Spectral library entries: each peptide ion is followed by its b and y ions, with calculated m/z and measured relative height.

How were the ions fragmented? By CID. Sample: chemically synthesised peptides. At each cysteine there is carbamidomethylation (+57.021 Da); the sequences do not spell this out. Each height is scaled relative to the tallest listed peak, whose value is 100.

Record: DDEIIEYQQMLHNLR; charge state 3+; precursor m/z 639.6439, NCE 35
201.6266 | 1 "y3++"
231.0612 | 5 "b2"
270.1561 | 1 "y4++"
288.2030 | 1 "y2"
360.1038 | 15 "b3"
392.2184 | 1 "y6++"
402.2459 | 1 "y3"
456.2476 | 2 "y7++"
473.1878 | 15 "b4"
520.2769 | 4 "y8++"
539.3049 | 2 "y4"
586.2719 | 8 "b5"
601.8086 | 14 "y9++"
652.3889 | 1 "y5"
666.3299 | 35 "y10++"
715.3145 | 3 "b6"
722.8719 | 100 "y11++"
758.3428 | 2 "b12++"
779.4139 | 32 "y12++"
783.4294 | 1 "y6"
815.3643 | 1 "b13++"
843.9352 | 26 "y13++"
871.9064 | 1 "b14++"
878.3778 | 1 "b7"
901.4487 | 1 "y14++"
911.4880 | 1 "y7"
1006.4364 | 1 "b8"
1039.5465 | 1 "y8"
1134.4950 | 1 "b9"
1378.6195 | 1 "b11"

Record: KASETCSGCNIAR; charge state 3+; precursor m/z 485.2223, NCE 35
175.1190 | 8 "y1"
180.1237 | 1 "y3++"
200.1394 | 2 "b2"
237.1452 | 2 "y4++"
246.1561 | 18 "y2"
259.1345 | 2 "b5++"
287.1714 | 10 "b3"
317.1605 | 6 "y5++"
339.1498 | 3 "b6++"
345.6712 | 7 "y6++"
359.2401 | 14 "y3"
382.6658 | 4 "b7++"
389.1872 | 16 "y7++"
411.1765 | 10 "b8++"
416.2140 | 7 "b4"
469.2026 | 4 "y8++"
473.2831 | 100 "y4"
491.1919 | 1 "b9++"
517.2617 | 8 "b5"
519.7264 | 8 "y9++"
548.2133 | 9 "b10++"
584.2477 | 31 "y10++"
604.7554 | 21 "b11++"
627.7637 | 15 "y11++"
633.3137 | 16 "y5"
640.2739 | 10 "b12++"
663.2823 | 5 "y12++"
677.2923 | 10 "b6"
690.3351 | 12 "y6"
764.3243 | 2 "b7"
777.3672 | 14 "y7"
821.3458 | 3 "b8"
937.3978 | 1 "y8"
981.3765 | 1 "b9"
1095.4193 | 1 "b10"

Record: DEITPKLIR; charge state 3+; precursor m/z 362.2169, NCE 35
175.1190 | 1 "y1"
201.1472 | 1 "y3++"
245.0768 | 20 "b2"
265.1947 | 1 "y4++"
288.2030 | 2 "y2"
313.7210 | 9 "y5++"
342.6818 | 2 "b6++"
364.2449 | 1 "y6++"
399.2238 | 1 "b7++"
401.2871 | 3 "y3"
420.7869 | 100 "y7++"
455.7658 | 1 "b8++"
459.2086 | 1 "b4"
485.3082 | 3 "y8++"
529.3820 | 1 "y4"
556.2613 | 1 "b5"
626.4348 | 2 "y5"
684.3563 | 1 "b6"
727.4825 | 1 "y6"
797.4404 | 1 "b7"

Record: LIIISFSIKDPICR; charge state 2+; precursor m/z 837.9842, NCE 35
335.1496 | 3 "y2"
340.2595 | 6 "b3"
448.2337 | 4 "y3"
451.2498 | 4 "y7++"
453.3435 | 5 "b4"
494.7658 | 4 "y8++"
508.3311 | 3 "b9++"
540.3755 | 6 "b5"
545.2864 | 100 "y4"
568.3000 | 10 "y9++"
611.8161 | 10 "y10++"
614.3710 | 4 "b11++"
660.3134 | 26 "y5"
668.3581 | 10 "y11++"
687.4440 | 12 "b6"
724.9001 | 29 "y12++"
750.9283 | 8 "b13++"
774.4760 | 33 "b7"
781.4421 | 18 "y13++"
788.4083 | 45 "y6"
887.5601 | 5 "b8"
901.4924 | 10 "y7"
988.5244 | 18 "y8"
1015.6550 | 5 "b9"
1130.6820 | 70 "b10"
1135.5929 | 12 "y9"
1222.6249 | 14 "y10"
1227.7347 | 3 "b11"
1335.7090 | 8 "y11"
1340.8188 | 3 "b12"
1448.7930 | 2 "y12"
1500.8495 | 8 "b13"

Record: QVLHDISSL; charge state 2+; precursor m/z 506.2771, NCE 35
219.1339 | 100 "y2"
228.1343 | 13 "b2"
297.1557 | 1 "b5++"
306.1660 | 75 "y3"
336.1716 | 1 "y6++"
341.2183 | 6 "b3"
353.6978 | 7 "b6++"
392.7136 | 4 "y7++"
397.2138 | 10 "b7++"
419.2500 | 12 "y4"
440.7298 | 82 "b8++"
442.2478 | 6 "y8++"
478.2773 | 21 "b4"
534.2770 | 7 "y5"
593.3042 | 8 "b5"
671.3359 | 12 "y6"
706.3882 | 97 "b6"
784.4199 | 41 "y7"
793.4203 | 89 "b7"
880.4523 | 46 "b8"
883.4883 | 2 "y8"

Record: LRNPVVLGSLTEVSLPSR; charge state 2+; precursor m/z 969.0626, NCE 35
270.1924 | 2 "b2"
359.2037 | 18 "y3"
384.2354 | 25 "b3"
472.2878 | 10 "y4"
481.2881 | 1 "b4"
501.2849 | 1 "y9++"
525.3269 | 2 "b10++"
544.8010 | 2 "y10++"
559.3198 | 14 "y5"
573.3117 | 1 "y11++"
575.8508 | 5 "b11++"
580.3566 | 11 "b5"
640.3721 | 7 "b12++"
658.3882 | 99 "y6"
679.3879 | 25 "y13++"
679.4250 | 25 "b6"
689.9062 | 2 "b13++"
728.9221 | 1 "y14++"
733.4223 | 1 "b14++"
777.4485 | 3 "y15++"
787.4308 | 12 "y7"
792.5090 | 25 "b7"
834.4700 | 4 "y16++"
838.4907 | 3 "b16++"
849.5305 | 7 "b8"
888.4785 | 27 "y8"
1001.5626 | 15 "y9"
1049.6466 | 9 "b10"
1088.5946 | 19 "y10"
1145.6161 | 100 "y11"
1150.6942 | 9 "b11"
1258.7002 | 79 "y12"
1279.7368 | 90 "b12"
1357.7686 | 43 "y13"
1378.8053 | 16 "b13"
1456.8369 | 8 "y14"
1465.8373 | 18 "b14"
1553.8898 | 100 "y15"
1578.9214 | 56 "b15"
1667.9326 | 58 "y16"
1675.9741 | 2 "b16"
1763.0061 | 22 "b17"

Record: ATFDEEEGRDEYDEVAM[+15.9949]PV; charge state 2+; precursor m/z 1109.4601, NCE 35
320.1605 | 1 "b3"
362.1744 | 4 "y3"
433.2115 | 4 "y4"
435.1874 | 1 "b4"
518.2225 | 1 "b9++"
532.2800 | 2 "y5"
564.2300 | 1 "b5"
640.2573 | 1 "b11++"
661.3225 | 2 "y6"
670.2953 | 1 "y11++"
693.2726 | 2 "b6"
698.8061 | 2 "y12++"
721.7889 | 2 "b12++"
763.3274 | 1 "y13++"
776.3495 | 5 "y7"
779.3024 | 6 "b13++"
822.3152 | 2 "b7"
827.8487 | 1 "y14++"
843.8237 | 5 "b14++"
879.3367 | 4 "b8"
892.3700 | 2 "y15++"
893.3579 | 15 "b15++"
928.8765 | 23 "b16++"
939.4128 | 3 "y8"
949.8835 | 3 "y16++"
1002.3942 | 100 "b17++"
1023.4177 | 1 "y17++"
1035.4377 | 7 "b9"
1050.9205 | 2 "b18++"
1068.4554 | 3 "y9"
1150.4647 | 2 "b10"
1183.4823 | 2 "y10"
1279.5073 | 6 "b11"
1396.6050 | 6 "y12"
1442.5707 | 15 "b12"
1525.6475 | 4 "y13"
1557.5975 | 4 "b13"
1654.6901 | 1 "y14"
1686.6401 | 10 "b14"
1783.7327 | 1 "y15"
1785.7086 | 20 "b15"
1856.7457 | 17 "b16"

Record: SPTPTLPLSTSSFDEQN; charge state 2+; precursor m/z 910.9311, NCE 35
261.1194 | 3 "y2"
286.1397 | 1 "b3"
383.1925 | 2 "b4"
390.1619 | 5 "y3"
484.2402 | 4 "b5"
505.1889 | 14 "y4"
597.3243 | 13 "b6"
652.2573 | 16 "y5"
694.3770 | 8 "b7"
739.2893 | 20 "y6"
807.4611 | 19 "b8"
826.3214 | 58 "y7"
894.4931 | 25 "b9"
927.3690 | 11 "y8"
995.5408 | 12 "b10"
1014.4011 | 43 "y9"
1082.5729 | 11 "b11"
1127.4851 | 1 "y10"
1169.6049 | 9 "b12"
1224.5378 | 100 "y11"
1316.6732 | 16 "b13"
1337.6219 | 9 "y12"
1431.7002 | 9 "b14"
1438.6697 | 2 "y13"
1535.7224 | 1 "y14"
1560.7428 | 18 "b15"
1636.7700 | 1 "y15"
1688.8014 | 1 "b16"

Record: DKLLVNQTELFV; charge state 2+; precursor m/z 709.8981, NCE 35
244.1292 | 4 "b2"
265.1547 | 28 "y2"
342.2080 | 1 "b6++"
357.2133 | 4 "b3"
378.2387 | 6 "y3"
406.2372 | 1 "b7++"
470.2973 | 16 "b4"
507.2813 | 4 "y4"
521.2824 | 3 "b9++"
569.3657 | 94 "b5"
577.8244 | 21 "b10++"
608.3290 | 8 "y5"
651.3586 | 100 "b11++"
652.3846 | 2 "y11++"
683.4086 | 8 "b6"
736.3876 | 5 "y6"
811.4672 | 11 "b7"
850.4305 | 57 "y7"
912.5149 | 6 "b8"
949.4989 | 12 "y8"
1041.5575 | 20 "b9"
1062.5830 | 4 "y9"
1154.6416 | 66 "b10"
1175.6670 | 3 "y10"
1301.7100 | 3 "b11"
1303.7620 | 1 "y11"

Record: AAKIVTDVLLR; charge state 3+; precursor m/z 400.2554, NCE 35
136.0919 | 1 "b3++"
143.0815 | 9 "b2"
175.1190 | 46 "y1"
201.1472 | 19 "y3++"
242.1681 | 2 "b5++"
250.6814 | 34 "y4++"
271.1765 | 11 "b3"
288.2030 | 100 "y2"
292.6920 | 28 "b6++"
308.1949 | 22 "y5++"
350.2054 | 59 "b7++"
358.7187 | 29 "y6++"
384.2605 | 13 "b4"
401.2871 | 3 "y3"
408.2529 | 1 "y7++"
456.2816 | 23 "b9++"
464.7949 | 3 "y8++"
483.3289 | 24 "b5"
500.3555 | 40 "y4"
512.8237 | 10 "b10++"
528.8424 | 72 "y9++"
564.3610 | 12 "y10++"
584.3766 | 22 "b6"
615.3824 | 31 "y5"
699.4036 | 72 "b7"
716.4301 | 3 "y6"
798.4720 | 28 "b8"
815.4985 | 1 "y7"
911.5560 | 2 "b9"
928.5826 | 1 "y8"

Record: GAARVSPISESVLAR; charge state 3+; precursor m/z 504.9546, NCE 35
175.1190 | 5 "y1"
180.1237 | 1 "y3++"
200.1030 | 1 "b3"
228.1399 | 1 "b5++"
246.1561 | 34 "y2"
271.6559 | 2 "b6++"
273.1739 | 1 "y5++"
320.1823 | 24 "b7++"
337.6952 | 4 "y6++"
356.2041 | 1 "b4"
359.2401 | 100 "y3"
376.7243 | 65 "b8++"
381.2112 | 36 "y7++"
420.2403 | 32 "b9++"
437.7533 | 1 "y8++"
455.2725 | 2 "b5"
458.3085 | 41 "y4"
484.7616 | 51 "b10++"
486.2797 | 18 "y9++"
528.2776 | 65 "b11++"
529.7957 | 3 "y10++"
542.3045 | 13 "b6"
545.3406 | 52 "y5"
577.8118 | 32 "b12++"
634.3539 | 34 "b13++"
639.3573 | 1 "b7"
657.3804 | 3 "y12++"
669.8724 | 18 "b14++"
674.3832 | 16 "y6"
692.8990 | 3 "y13++"
752.4413 | 40 "b8"
761.4152 | 42 "y7"
839.4734 | 7 "b9"
874.4993 | 1 "y8"
968.5160 | 2 "b10"
971.5520 | 1 "y9"
1055.5480 | 1 "b11"
1154.6165 | 1 "b12"
1267.7004 | 1 "b13"

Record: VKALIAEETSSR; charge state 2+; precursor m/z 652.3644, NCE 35
228.1707 | 12 "b2"
262.1510 | 2 "y2"
299.2078 | 5 "b3"
349.1830 | 5 "y3"
363.2314 | 1 "b7++"
390.1801 | 1 "y7++"
412.2918 | 9 "b4"
446.7222 | 1 "y8++"
450.2307 | 11 "y4"
478.2766 | 1 "b9++"
503.2642 | 1 "y9++"
521.7926 | 1 "b10++"
525.3759 | 32 "b5"
538.7828 | 1 "y10++"
565.3086 | 1 "b11++"
579.2733 | 16 "y5"
596.4130 | 14 "b6"
602.8303 | 22 "y11++"
708.3159 | 30 "y6"
725.4556 | 8 "b7"
779.3530 | 100 "y7"
854.4982 | 7 "b8"
892.4371 | 63 "y8"
955.5459 | 6 "b9"
1005.5211 | 29 "y9"
1042.5779 | 2 "b10"
1076.5582 | 76 "y10"
1129.6100 | 1 "b11"
1204.6532 | 1 "y11"